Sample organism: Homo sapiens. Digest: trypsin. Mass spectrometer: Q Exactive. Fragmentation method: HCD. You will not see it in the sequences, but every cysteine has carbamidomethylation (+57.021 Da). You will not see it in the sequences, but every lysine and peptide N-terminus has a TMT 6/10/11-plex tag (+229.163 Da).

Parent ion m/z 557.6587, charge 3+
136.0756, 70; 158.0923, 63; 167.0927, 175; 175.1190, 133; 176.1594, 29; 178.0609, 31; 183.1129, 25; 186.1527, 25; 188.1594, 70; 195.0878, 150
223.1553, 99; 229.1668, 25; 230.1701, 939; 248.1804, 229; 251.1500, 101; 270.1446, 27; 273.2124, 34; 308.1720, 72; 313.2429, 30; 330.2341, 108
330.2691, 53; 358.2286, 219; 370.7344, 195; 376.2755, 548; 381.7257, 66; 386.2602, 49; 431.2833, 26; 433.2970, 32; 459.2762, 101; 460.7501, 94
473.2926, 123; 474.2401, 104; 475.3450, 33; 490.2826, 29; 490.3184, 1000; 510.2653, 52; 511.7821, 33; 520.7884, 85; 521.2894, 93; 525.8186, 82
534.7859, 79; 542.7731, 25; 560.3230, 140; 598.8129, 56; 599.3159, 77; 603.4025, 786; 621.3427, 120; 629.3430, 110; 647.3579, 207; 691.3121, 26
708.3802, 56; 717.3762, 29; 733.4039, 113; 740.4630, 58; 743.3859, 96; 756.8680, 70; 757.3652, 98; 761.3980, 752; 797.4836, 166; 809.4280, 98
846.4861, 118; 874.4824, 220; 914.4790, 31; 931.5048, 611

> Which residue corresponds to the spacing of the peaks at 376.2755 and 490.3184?
A difference of 114.0429 is observed; it matches asparagine (N), residue mass 114.0429.

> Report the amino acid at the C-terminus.
Lysine, i.e. K.

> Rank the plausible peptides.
{"QTTSNLGHLNK": "secure, 99%"}

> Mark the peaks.
GH-28 internal = 167.0927, GH internal = 195.0878, HL-28 internal = 223.1553, intact tag = 230.1701, HL internal = 251.1500, LGH internal = 308.1720, a1 = 330.2341, b1 = 358.2286, y4^2 = 370.7344, y1 = 376.2755, a2 = 431.2833, b2 = 459.2762, y2-17 = 473.2926, y2 = 490.3184, b8^2 = 534.7859, b3 = 560.3230, y3 = 603.4025, b4-18 = 629.3430, b4 = 647.3579, a5 = 733.4039, y4 = 740.4630, b5-18 = 743.3859, b5 = 761.3980, y5 = 797.4836, a6 = 846.4861, b6 = 874.4824, b7-17 = 914.4790, b7 = 931.5048